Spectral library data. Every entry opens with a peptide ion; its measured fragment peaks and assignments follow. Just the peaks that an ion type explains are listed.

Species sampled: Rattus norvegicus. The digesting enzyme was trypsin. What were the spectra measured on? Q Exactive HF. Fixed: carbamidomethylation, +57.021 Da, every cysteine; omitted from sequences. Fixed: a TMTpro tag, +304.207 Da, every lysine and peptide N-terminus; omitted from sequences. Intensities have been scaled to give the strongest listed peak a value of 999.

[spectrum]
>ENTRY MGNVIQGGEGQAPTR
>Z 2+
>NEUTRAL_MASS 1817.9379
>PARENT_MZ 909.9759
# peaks
175.119 -> 210 <y1>
305.214 -> 360 <tag ion>
356.193 -> 320 <y3-17>
373.219 -> 248 <y3>
408.260 -> 209 <a1>
427.229 -> 118 <y4-17>
436.255 -> 484 <b1>
444.256 -> 146 <y4>
493.277 -> 134 <b2>
579.324 -> 82 <a3>
607.320 -> 560 <b3>
629.336 -> 719 <y6>
678.393 -> 275 <a4>
706.387 -> 726 <b4>
791.477 -> 80 <a5>
815.400 -> 136 <y8>
819.471 -> 580 <b5>
872.421 -> 599 <y9>
947.530 -> 387 <b6>
983.457 -> 182 <y10-17>
1000.480 -> 673 <y10>
1004.546 -> 102 <b7>
1113.565 -> 757 <y11>
1190.614 -> 182 <b9>
1212.634 -> 319 <y12>
1309.647 -> 113 <y13-17>
1375.696 -> 199 <b11>
1383.698 -> 999 <y14>
1446.733 -> 160 <b12>
P(correct): 99%

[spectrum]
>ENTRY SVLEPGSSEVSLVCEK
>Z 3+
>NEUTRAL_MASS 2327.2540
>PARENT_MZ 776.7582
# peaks
224.103 -> 90 <internal-PGS-18>
242.114 -> 144 <internal-PGS>
305.215 -> 273 <tag ion>
371.157 -> 110 <internal-EPGS>
451.320 -> 765 <y1>
458.188 -> 152 <internal-PGSSE>
491.315 -> 150 <b2>
580.363 -> 298 <y2>
604.400 -> 344 <b3>
740.394 -> 999 <y3>
839.462 -> 433 <y4>
887.516 -> 153 <b6>
952.546 -> 82 <y5>
956.538 -> 72 <b7-18>
974.550 -> 142 <b7>
1039.581 -> 189 <y6>
1043.568 -> 114 <b8-18>
1061.579 -> 70 <b8>
1172.613 -> 96 <b9-18>
1190.623 -> 160 <b9>
1358.716 -> 83 <b11-18>
P(correct): 99%